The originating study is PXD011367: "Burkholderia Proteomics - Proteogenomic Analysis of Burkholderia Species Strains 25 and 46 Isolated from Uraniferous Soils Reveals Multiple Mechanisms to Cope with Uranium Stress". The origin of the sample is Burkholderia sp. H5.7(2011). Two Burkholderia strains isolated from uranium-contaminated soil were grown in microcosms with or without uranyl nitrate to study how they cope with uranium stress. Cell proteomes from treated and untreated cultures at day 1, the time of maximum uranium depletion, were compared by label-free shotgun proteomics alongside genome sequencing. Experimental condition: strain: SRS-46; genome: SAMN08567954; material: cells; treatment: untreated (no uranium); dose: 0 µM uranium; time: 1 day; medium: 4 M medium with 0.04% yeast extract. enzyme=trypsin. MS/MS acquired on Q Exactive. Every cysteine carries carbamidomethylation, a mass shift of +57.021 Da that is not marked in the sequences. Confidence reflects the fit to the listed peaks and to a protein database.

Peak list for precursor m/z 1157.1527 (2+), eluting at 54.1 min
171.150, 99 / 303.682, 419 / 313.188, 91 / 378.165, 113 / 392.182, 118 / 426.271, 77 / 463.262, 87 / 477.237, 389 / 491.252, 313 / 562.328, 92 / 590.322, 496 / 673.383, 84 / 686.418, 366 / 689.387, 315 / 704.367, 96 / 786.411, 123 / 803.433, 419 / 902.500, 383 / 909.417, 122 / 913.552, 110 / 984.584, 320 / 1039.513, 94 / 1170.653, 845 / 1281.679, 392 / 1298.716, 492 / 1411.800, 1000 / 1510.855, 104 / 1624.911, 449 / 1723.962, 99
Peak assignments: {"a2": 171.150, "internal VNV": 313.188, "internal VYD": 378.165, "internal YDL": 392.182, "internal LVNV": 426.271, "b4": 477.237, "internal VYDL": 491.252, "a5": 562.328, "b5": 590.322, "y6": 686.418, "b6": 689.387, "b7-NH3": 786.411, "b7": 803.433, "b8": 902.500, "y8": 913.552, "y9": 984.584, "y11": 1170.653, "y12-NH3": 1281.679, "y12": 1298.716, "y13": 1411.800, "y14": 1510.855, "y15": 1624.911, "y16": 1723.962}
Call: VVYDLVNVIQGEANLNQALIK
Est. probability: 99%
Mods: none
Formula: C104H173N27O32
Calculated mass: 2312.2740 Da
Mass error: +7.3 ppm